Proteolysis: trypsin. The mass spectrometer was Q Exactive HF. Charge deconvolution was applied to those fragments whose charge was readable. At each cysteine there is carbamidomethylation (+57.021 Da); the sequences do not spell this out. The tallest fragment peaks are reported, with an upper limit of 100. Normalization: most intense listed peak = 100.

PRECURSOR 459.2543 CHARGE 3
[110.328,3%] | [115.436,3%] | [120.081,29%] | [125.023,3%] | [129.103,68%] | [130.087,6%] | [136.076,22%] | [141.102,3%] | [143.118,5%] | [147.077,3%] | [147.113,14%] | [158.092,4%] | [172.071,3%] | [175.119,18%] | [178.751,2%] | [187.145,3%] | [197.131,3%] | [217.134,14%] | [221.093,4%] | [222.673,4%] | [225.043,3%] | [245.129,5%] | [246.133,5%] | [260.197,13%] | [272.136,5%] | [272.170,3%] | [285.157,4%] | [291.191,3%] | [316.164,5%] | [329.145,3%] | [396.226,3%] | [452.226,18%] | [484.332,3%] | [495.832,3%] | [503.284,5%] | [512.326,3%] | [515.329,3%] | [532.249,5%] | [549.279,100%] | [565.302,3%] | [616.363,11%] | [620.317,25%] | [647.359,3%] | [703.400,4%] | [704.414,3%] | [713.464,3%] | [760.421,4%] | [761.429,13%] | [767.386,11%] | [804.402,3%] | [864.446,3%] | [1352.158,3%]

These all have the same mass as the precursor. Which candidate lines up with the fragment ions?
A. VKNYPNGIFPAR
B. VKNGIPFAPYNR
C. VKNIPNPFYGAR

Option B. b and y ions matched: 1 for A, 6 for B and 1 for C.

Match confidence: 99%
What each peak is:
m/z 120.081: immonium F
m/z 136.076: immonium Y
m/z 158.092: y(1)-NH3
m/z 172.071: int NG
m/z 175.119: y(1)
m/z 217.134: int PF-CO
m/z 245.129: int PF
m/z 272.136: y(2)-NH3
m/z 285.157: int NGI
m/z 316.164: int PFA
m/z 452.226: y(3)
m/z 532.249: y(4)-NH3
m/z 549.279: y(4)
m/z 620.317: y(5)
m/z 767.386: y(6)
m/z 864.446: y(7)